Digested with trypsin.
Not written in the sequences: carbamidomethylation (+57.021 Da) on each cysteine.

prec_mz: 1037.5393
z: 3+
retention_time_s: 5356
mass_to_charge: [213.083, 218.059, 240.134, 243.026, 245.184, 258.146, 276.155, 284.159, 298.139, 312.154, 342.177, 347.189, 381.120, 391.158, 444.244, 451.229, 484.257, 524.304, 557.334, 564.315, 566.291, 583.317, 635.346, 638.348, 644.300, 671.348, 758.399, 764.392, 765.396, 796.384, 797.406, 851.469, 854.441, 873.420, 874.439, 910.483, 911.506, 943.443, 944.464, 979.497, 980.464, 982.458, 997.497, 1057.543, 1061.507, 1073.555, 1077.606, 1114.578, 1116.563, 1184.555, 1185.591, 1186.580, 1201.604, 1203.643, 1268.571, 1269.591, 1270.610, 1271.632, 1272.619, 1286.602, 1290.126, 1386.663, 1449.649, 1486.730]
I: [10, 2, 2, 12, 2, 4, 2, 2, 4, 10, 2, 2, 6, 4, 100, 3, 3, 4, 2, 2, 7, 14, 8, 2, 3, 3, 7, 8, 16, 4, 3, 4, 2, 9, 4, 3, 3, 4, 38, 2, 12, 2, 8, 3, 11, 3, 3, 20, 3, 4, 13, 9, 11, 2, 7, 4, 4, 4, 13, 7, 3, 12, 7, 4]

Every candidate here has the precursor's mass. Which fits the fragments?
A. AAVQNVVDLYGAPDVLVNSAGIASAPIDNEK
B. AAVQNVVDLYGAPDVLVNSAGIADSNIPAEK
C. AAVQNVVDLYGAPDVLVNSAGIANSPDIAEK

Selected: B, AAVQNVVDLYGAPDVLVNSAGIADSNIPAEK.

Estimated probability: 0.99
Explained peaks:
444.24: y4
944.46: y9
1114.58: y11
583.32: b6
1272.62: y13
1185.59: y12
1386.66: y14
1201.60: b12
312.15: int(PDV)
873.42: y8
758.40: y7
566.29: b6-NH3
258.15: y2-H2O
524.30: int(PDVLV)
298.14: int(PAE)
1073.56: b10
797.41: b8
910.48: b9
484.26: b5
1057.54: y10
342.18: int(VQN)
638.35: int(PDVLVN)
557.33: y5
347.19: y3
276.16: y2